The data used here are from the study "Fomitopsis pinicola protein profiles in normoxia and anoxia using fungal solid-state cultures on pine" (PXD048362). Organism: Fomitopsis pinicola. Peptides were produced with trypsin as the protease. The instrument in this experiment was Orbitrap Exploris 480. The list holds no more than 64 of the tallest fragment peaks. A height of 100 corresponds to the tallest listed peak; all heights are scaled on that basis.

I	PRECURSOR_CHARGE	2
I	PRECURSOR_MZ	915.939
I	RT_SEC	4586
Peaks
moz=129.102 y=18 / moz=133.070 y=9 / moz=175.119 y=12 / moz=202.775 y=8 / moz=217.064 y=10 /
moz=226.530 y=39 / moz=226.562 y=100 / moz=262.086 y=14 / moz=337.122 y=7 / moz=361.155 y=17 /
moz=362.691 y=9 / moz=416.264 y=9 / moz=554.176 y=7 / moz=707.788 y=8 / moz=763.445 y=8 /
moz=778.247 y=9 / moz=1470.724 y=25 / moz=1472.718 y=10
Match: M(+15.99)NVDTDTQFAYLAGIR
How sure: 0.90
Monoisotopic mass: 1829.8618 Da; Cleavages seen: 5 of 15; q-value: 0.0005; Precursor neutral mass: 1829.863 Da
Marked peaks:
175.119,y1
262.086,b2
361.155,b3
416.264,y4
763.445,y7
1470.724,y13